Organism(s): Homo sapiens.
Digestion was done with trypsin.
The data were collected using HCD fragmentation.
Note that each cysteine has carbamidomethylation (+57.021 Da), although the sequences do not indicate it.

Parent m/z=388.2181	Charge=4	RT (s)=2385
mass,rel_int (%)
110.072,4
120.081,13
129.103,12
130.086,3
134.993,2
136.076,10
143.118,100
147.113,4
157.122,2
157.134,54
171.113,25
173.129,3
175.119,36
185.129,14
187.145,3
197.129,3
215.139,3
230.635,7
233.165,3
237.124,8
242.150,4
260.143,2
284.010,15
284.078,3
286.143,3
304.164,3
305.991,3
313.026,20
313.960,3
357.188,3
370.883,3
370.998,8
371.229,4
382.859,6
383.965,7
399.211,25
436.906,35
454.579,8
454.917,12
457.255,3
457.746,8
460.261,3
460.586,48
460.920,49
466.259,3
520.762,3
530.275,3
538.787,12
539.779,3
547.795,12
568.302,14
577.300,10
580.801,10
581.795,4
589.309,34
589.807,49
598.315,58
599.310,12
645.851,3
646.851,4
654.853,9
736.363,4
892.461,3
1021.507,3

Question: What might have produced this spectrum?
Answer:
  GLALTYSLRDRER	0.99

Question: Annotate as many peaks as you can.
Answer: 136.076 -> imm Y; 143.118 -> a2; 157.134 -> LA-CO internal; 171.113 -> b2; 175.119 -> y1; 185.129 -> LA internal; 187.145 -> LT-CO internal; 197.129 -> LT-H2O internal; 215.139 -> LT internal; 230.635 -> y3^2; 242.150 -> b3; 304.164 -> y2; 383.965 -> p-NH3^4; 399.211 -> y9^3; 436.906 -> y10^3; 457.255 -> y7-H2O^2; 457.746 -> y7-NH3^2; 460.261 -> y3; 460.586 -> y11^3; 460.920 -> y11^3 M+1; 466.259 -> y7^2; 538.787 -> y8-H2O^2; 547.795 -> y8^2; 589.309 -> y9-H2O^2; 589.807 -> y9-NH3^2; 598.315 -> y9^2; 645.851 -> y10-H2O^2; 654.853 -> y10^2

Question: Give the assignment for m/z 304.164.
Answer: m/z 304.164 represents y2, namely the last 2 residues (ER), charge 1+.

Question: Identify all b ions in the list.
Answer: b2 and b3.

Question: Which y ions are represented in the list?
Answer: y1, y2, y3, y7, y8, y9, y10 and y11.